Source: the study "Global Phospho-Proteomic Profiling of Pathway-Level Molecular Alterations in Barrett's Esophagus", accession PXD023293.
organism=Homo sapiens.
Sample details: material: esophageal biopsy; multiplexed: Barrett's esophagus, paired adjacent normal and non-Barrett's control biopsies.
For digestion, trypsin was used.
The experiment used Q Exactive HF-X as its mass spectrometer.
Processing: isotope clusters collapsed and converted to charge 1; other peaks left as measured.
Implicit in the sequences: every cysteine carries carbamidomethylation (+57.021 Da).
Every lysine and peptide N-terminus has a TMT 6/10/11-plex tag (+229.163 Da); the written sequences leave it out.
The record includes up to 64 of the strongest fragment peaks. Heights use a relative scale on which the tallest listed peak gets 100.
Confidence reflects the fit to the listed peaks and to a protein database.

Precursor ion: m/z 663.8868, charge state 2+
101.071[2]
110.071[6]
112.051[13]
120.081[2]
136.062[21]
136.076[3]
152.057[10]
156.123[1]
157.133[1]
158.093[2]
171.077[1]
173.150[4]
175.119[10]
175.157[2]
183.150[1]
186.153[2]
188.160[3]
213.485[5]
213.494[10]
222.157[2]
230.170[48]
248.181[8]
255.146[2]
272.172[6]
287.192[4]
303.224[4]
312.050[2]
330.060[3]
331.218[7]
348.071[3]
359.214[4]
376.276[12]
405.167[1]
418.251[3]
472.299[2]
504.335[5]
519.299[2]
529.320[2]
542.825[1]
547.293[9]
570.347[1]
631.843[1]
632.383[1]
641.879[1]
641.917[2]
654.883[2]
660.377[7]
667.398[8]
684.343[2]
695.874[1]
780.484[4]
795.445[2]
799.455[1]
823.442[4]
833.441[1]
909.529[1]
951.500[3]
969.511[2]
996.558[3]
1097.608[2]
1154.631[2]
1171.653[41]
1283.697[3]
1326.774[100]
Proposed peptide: TSELYQK
Estimated confidence: 0.99
Modified residues: only the fixed ones
Calculated mass: 1325.7597 Da
Matched intensity: 54%
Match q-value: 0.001
Protein: Putative phospholipase B-like 2 (PLBD2, Q8NHP8)
Taxon: Homo sapiens
Assignments: {"immonium Q": 101.071, "immonium Y": 136.076, "cleaved tag": 230.170, "a1": 303.224, "b1": 331.218, "y1": 376.276, "b2": 418.251, "y2": 504.335, "a3": 519.299, "b3": 547.293, "a4": 632.383, "parent-18(2+)": 654.883, "b4": 660.377, "y3": 667.398, "y4": 780.484, "a5": 795.445, "b5": 823.442, "y5": 909.529, "b6": 951.500, "y6": 996.558, "parent": 1326.774}